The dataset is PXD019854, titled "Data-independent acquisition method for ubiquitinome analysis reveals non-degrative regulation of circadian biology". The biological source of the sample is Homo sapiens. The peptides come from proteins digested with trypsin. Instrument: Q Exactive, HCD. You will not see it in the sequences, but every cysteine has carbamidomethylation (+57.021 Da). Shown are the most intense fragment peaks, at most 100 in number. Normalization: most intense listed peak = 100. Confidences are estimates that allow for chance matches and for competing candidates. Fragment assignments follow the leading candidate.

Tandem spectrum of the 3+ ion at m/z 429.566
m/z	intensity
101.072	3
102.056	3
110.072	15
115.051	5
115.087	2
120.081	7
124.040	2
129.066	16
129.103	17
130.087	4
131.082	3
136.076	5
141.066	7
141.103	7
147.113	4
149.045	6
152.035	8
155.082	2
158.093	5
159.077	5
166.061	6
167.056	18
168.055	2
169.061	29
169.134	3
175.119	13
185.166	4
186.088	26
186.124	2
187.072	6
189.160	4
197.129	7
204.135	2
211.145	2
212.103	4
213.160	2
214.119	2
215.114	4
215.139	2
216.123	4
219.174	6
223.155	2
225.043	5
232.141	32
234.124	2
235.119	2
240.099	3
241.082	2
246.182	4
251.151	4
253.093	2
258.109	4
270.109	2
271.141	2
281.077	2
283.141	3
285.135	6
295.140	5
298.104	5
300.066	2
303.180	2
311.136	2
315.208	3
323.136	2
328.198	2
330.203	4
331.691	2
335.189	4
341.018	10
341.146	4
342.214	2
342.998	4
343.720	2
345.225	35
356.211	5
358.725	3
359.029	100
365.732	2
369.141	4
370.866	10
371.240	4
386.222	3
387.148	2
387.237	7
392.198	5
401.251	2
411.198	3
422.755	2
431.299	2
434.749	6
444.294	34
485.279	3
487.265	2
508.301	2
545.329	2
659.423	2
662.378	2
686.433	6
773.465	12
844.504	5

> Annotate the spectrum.
175.119	y1
232.141	y2
345.225	y3
444.294	y4
686.433	y5
343.720	y5++
773.465	y6
387.237	y6++
844.504	y7
422.755	y7++
186.088	b2
215.114	y2-NH3
328.198	y3-NH3
169.061	b2-NH3
298.104	b3-NH3
158.093	a2
240.099	int(EGA-H2O)
258.109	int(EGA)
101.072	imm(Q)
102.056	imm(E)

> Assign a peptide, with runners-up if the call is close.
GQEGAASK(gg)VLGR (confidence 0.99)